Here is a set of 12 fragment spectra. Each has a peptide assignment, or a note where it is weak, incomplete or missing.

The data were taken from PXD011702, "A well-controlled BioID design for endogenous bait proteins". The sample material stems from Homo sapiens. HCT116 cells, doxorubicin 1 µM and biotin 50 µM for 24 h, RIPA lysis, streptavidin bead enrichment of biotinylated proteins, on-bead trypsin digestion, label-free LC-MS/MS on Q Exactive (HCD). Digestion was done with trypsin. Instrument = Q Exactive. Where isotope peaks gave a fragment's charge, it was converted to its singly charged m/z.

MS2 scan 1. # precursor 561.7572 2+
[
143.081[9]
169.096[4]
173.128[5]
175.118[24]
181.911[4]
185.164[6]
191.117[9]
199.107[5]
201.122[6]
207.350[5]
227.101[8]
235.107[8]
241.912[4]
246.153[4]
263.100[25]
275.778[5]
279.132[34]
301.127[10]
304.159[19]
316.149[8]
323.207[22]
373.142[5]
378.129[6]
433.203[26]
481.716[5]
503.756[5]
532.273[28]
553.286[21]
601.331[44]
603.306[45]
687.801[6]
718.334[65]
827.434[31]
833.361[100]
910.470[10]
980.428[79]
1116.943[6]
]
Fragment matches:
833.361  y_7
980.428  y_8
718.334  y_6
603.306  y_5
532.273  y_4
433.203  y_3
263.100  internal FD
175.118  y_1
304.159  y_2
143.081  b_2
235.107  internal FD-CO
378.129  internal FDD
481.716  y_8-H2O^2
What it could be:
- AAFDDAVEER, probability 99%
Chemical formula: C47H71N13O19 | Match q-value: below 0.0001 | Organism: Homo sapiens | Termini: one end was not made by the enzyme

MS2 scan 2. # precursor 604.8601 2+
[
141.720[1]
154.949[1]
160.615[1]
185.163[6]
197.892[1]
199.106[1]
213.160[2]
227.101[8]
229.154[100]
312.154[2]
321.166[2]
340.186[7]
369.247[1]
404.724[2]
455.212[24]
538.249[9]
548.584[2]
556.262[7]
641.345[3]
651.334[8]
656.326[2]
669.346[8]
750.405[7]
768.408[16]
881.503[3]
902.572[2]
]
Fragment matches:
229.154  y_2
455.212  internal PELD
768.408  b_7
227.101  internal PE
669.346  internal PELDTI
340.186  internal PEL
556.262  internal PELDT
750.405  b_7-H2O
185.163  a_2
881.503  b_8
213.160  b_2
199.106  internal PE-CO
What it could be:
- LVPELDTIVPL, probability 70%

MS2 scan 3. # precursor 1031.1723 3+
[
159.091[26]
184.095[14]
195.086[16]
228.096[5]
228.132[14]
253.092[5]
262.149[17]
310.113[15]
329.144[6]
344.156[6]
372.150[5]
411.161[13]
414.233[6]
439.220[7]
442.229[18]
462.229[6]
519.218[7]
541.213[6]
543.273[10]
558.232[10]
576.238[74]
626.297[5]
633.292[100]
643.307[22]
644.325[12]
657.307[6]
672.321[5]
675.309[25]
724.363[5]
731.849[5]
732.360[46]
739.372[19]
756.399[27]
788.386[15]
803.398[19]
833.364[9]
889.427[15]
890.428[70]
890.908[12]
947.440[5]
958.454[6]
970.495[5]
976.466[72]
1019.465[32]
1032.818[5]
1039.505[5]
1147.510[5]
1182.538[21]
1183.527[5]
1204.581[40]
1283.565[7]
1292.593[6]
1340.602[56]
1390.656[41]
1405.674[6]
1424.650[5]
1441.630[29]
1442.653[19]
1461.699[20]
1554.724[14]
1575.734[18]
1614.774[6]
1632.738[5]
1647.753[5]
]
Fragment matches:
576.238  y_5
976.466  y_9
1390.656  y_11
1204.581  y_10
756.399  b_6
159.091  Imm-W
675.309  y_6
643.307  b_5
1461.699  y_12
739.372  b_6-NH3
1575.734  y_13
889.427  y_8
788.386  y_7
310.113  internal GHD
228.132  b_2
411.161  internal GHDT
558.232  y_5-H2O
439.220  b_4-H2O
519.218  y_4
344.156  internal NTQ
958.454  y_9-H2O
626.297  b_5-NH3
What it could be:
- INTQWLLTSGTTEANAWK[Succinyl]STLVGHDTF, probability 40%

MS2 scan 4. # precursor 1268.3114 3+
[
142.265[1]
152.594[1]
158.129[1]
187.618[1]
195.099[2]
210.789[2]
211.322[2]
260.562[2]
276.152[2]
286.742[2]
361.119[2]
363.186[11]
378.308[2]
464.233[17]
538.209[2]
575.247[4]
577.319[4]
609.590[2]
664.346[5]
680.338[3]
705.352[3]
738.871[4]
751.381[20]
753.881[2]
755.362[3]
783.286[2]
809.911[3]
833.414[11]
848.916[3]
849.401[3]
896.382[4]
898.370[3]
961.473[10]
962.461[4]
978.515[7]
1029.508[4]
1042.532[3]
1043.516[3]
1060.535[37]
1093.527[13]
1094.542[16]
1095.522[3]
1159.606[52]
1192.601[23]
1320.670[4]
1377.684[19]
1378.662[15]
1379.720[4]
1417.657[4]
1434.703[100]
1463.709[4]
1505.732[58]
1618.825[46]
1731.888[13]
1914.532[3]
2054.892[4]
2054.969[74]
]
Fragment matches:
1434.703  y_14
1505.732  y_15
1159.606  b_11
1618.825  y_16
1060.535  b_10
1192.601  y_11
751.381  y_7
1377.684  y_13
464.233  y_4
1093.527  y_10
1731.888  y_17
363.186  y_3
833.414  b_8
961.473  b_9
978.515  y_9
664.346  y_6
577.319  y_5
575.247  b_6-NH3
1417.657  y_14-NH3
1320.670  y_12
705.352  b_7
1042.532  b_10-H2O
1043.516  b_10-NH3
680.338  y_13-H2O^2
809.911  y_16^2
276.152  y_2
What it could be:
- VGASNYLQQVVSTFSDM[Oxidation]NIILAGGQVDNLSSLTSEK isolated at M+1, probability 95%
- VGASNYLQQVVSTFSDM[Oxidation]N[Deamidated]IILAGGQVDNLSSLTSEK, probability 5%
Chemical formula: C163H265N43O59S | Organism: Homo sapiens

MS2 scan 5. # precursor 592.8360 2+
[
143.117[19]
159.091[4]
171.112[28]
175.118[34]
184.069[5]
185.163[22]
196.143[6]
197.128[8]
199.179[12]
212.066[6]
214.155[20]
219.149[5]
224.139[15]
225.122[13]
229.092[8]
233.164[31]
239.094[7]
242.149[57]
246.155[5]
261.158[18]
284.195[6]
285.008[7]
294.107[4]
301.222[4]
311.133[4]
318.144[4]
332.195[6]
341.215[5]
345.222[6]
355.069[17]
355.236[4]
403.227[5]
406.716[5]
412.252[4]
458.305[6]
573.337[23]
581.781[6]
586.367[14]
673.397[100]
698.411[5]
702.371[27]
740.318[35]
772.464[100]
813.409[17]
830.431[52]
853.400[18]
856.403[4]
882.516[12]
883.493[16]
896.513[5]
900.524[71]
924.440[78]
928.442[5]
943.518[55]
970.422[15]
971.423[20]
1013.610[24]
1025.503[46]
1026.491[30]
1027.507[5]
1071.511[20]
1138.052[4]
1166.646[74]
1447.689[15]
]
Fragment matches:
242.149  b_2
943.518  y_8
830.431  y_7
175.118  y_1
702.371  y_6
573.337  y_5
214.155  a_2
813.409  y_7-NH3
224.139  b_2-H2O
225.122  b_2-NH3
284.195  internal GLL
403.227  y_3
406.716  y_7-H2O^2
355.236  b_3
What it could be:
- QLIQEGLLDR, probability 99%
Chemical formula: C51H89N15O17 | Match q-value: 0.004 | Organism: Homo sapiens | Termini: one end was not made by the enzyme

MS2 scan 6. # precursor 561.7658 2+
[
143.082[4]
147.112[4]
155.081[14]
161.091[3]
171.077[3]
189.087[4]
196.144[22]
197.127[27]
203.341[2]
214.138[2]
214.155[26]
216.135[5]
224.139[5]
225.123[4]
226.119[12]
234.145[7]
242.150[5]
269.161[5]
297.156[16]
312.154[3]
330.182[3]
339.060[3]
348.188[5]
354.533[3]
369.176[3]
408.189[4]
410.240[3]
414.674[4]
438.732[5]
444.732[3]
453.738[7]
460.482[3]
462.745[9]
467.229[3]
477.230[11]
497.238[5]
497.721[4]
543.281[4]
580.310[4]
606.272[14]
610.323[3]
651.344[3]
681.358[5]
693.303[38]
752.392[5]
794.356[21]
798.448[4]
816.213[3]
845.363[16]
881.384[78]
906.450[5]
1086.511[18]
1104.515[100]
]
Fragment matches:
881.384  y_8
693.303  y_6
214.155  a_2
794.356  y_7
606.272  y_5
477.230  y_4
234.145  y_2
242.150  b_2
224.139  b_2-H2O
348.188  y_3
216.135  y_2-H2O
225.123  b_2-NH3
147.112  y_1
312.154  b_3-NH3
What it could be:
- QLSTSEENSK, probability 99%
Chemical formula: C44H75N13O21 | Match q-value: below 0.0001 | Organism: Bos taurus | Termini: one end was not made by the enzyme

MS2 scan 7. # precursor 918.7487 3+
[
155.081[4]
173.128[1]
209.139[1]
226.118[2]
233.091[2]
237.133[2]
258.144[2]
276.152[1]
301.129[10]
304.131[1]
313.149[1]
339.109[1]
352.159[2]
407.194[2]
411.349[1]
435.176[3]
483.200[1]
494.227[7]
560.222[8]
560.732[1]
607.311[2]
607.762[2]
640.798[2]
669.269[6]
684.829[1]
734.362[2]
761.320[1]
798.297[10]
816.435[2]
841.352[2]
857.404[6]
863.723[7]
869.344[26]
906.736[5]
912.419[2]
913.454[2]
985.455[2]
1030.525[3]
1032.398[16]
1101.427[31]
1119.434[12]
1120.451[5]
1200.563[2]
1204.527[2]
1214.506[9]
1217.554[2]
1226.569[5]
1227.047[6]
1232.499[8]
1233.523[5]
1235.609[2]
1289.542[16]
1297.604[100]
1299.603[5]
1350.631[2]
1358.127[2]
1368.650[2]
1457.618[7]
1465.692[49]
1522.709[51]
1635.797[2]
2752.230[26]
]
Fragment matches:
1297.604  y_11
1522.709  y_14
1465.692  y_13
1101.427  b_10-H2O
869.344  b_8
1289.542  b_12
1032.398  b_9
1119.434  b_10
798.297  b_7
1214.506  b_11-H2O
560.222  b_10^2
494.227  y_4
1457.618  b_14
857.404  y_7
669.269  b_6
155.081  internal GP
435.176  b_8^2
237.133  b_2
607.311  y_5
407.194  y_3
985.455  y_8
226.118  internal GPA
1368.650  y_12
607.762  b_11-H2O^2
640.798  y_11-NH3^2
258.144  y_2-H2O
841.352  a_8
1635.797  y_15
1200.563  y_10
1350.631  y_12-H2O
352.159  b_3
684.829  y_12^2
483.200  b_4
276.152  y_2
209.139  a_2
313.149  internal PSQ
What it could be:
- HVDMADEAYSIGPAPSQQSYLSMEK, probability 99%
Chemical formula: C118H180N30O42S2 | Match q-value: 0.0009 | Organism: Homo sapiens | Termini: one end was not made by the enzyme

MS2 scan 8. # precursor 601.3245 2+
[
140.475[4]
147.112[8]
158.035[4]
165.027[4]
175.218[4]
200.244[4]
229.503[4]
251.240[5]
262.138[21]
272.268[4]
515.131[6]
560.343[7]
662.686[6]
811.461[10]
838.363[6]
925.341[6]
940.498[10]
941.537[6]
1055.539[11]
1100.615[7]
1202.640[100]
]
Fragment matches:
262.138  y_2
1055.539  b_10
811.461  b_8
940.498  b_9
147.112  y_1
What it could be:
- TQVLLGQAEDK, probability 55%
- LVDNNTALVDK, probability 5%

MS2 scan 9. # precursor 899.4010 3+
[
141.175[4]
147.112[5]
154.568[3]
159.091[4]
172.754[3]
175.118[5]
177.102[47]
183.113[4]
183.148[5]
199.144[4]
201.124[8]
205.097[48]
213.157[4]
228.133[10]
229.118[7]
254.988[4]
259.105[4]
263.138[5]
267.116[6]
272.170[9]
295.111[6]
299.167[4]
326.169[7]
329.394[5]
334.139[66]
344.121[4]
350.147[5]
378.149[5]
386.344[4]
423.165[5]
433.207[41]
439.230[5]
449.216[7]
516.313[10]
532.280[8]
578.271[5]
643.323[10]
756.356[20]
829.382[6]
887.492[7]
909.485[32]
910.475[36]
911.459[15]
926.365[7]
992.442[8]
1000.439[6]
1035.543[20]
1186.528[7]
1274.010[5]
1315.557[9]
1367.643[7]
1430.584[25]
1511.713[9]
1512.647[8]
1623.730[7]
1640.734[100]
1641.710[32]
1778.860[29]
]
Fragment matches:
1640.734  y_11
334.139  b_3
205.097  b_2
177.102  a_2
433.207  b_4
1430.584  y_9
516.313  y_4
228.133  internal VQ
1315.557  y_8
992.442  y_14-H2O^2
532.280  b_5
201.124  internal EV-CO
1623.730  y_11-NH3
1186.528  y_7
326.169  internal PID
229.118  internal EV
295.111  internal YM
267.116  internal YM-CO
263.138  internal VY
147.112  y_1
199.144  internal VV
What it could be:
- GFEVVYMTEPIDEYC[Glutathione]VQQLK, probability 85%
Chemical formula: C118H178N26O40S3 | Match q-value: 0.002

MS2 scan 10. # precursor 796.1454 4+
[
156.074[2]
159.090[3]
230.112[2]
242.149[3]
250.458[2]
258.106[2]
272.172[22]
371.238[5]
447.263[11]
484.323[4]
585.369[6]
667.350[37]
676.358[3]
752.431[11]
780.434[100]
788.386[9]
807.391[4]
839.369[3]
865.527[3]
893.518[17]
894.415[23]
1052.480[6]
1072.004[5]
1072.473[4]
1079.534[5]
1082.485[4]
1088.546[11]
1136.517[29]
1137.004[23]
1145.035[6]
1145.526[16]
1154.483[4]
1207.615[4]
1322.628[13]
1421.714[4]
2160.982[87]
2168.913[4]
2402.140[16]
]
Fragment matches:
780.434  b_8
2160.982  y_19
667.350  b_7
1136.517  y_20-NH3^2
894.415  y_7
272.172  y_2
893.518  b_9
2402.140  y_21
1322.628  y_11
447.263  b_9^2
585.369  y_5
1145.035  y_20^2
1052.480  y_18^2
1072.004  y_19-H2O^2
1079.534  b_21-NH3^2
371.238  y_3
1072.473  y_19-NH3^2
1421.714  y_12
1207.615  y_10
807.391  y_6
484.323  y_4
865.527  a_9
242.149  internal LQ
230.112  internal GTA
What it could be:
- RPGTSPALLQGTAEEDHVDLSLSC[Cysteinyl]TLVPR, probability 90%
Chemical formula: C133H221N39O47S2 | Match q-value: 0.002 | Organism: Homo sapiens

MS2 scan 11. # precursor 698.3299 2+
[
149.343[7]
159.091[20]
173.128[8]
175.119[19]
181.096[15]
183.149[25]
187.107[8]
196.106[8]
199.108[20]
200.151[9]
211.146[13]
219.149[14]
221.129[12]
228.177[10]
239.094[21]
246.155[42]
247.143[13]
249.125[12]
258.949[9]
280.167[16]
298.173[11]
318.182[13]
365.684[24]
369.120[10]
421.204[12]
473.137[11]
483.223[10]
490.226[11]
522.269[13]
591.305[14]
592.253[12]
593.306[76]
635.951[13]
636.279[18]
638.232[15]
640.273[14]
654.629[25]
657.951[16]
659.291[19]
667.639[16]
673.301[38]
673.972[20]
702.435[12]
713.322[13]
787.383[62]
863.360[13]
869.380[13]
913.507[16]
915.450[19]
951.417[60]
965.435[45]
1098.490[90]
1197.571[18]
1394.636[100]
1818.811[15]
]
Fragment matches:
1098.490  y_9
951.417  y_8
199.108  b_2
175.119  y_1
1197.571  y_10
636.279  y_5
280.167  b_3-H2O
181.096  b_2-H2O
298.173  b_3
What it could be:
- PTVFSEVTDNMR, probability 75%

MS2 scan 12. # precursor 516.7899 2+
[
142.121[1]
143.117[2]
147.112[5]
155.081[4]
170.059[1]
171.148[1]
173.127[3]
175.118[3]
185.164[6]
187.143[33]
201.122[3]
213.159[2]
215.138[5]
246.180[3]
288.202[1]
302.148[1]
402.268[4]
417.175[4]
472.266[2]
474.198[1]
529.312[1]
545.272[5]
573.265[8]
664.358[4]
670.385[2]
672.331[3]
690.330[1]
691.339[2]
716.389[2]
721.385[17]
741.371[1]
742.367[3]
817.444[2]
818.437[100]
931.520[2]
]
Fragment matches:
818.437  y_8
187.143  a_2
721.385  y_7
573.265  internal PGFDGV
215.138  b_2
147.112  y_1
417.175  internal PGFD
402.268  y_4
664.358  y_6
155.081  internal PG
246.180  y_2
931.520  y_9
474.198  internal PGFDG
302.148  internal PGF
What it could be:
- TIPGFDGVVK, probability 99%
Chemical formula: C48H77N11O14 | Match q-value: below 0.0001 | Organism: Homo sapiens | Termini: one end was not made by the enzyme